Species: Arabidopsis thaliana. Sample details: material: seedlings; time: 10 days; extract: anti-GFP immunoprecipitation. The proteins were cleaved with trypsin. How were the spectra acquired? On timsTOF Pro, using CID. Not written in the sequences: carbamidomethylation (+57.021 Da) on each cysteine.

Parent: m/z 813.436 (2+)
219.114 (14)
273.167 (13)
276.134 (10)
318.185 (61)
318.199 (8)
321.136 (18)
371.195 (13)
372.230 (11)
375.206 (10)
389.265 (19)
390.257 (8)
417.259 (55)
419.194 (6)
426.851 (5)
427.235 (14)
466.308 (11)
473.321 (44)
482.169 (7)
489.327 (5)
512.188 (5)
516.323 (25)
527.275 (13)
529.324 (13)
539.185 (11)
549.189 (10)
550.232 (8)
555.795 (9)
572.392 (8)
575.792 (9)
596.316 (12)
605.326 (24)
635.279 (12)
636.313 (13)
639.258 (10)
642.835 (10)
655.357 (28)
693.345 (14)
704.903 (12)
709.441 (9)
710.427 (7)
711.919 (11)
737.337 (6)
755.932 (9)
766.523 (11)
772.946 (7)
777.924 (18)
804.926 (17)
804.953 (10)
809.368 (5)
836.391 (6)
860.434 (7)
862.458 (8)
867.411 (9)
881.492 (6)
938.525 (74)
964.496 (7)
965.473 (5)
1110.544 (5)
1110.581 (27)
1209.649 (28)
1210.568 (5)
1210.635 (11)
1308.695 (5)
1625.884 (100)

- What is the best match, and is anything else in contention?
  1) AFVVVGDGN(+0.98)GHVGLGVK - 0.95

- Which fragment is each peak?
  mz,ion
219.114,b2
318.185,b3
371.195,int(VVGD)
417.259,b4
516.323,b5
527.275,y11^2
596.316,y13-H2O^2
605.326,y13^2
709.441,y7
777.924,y16^2
804.926,parent-NH3^2
881.492,y9
1308.695,y14
1625.884,parent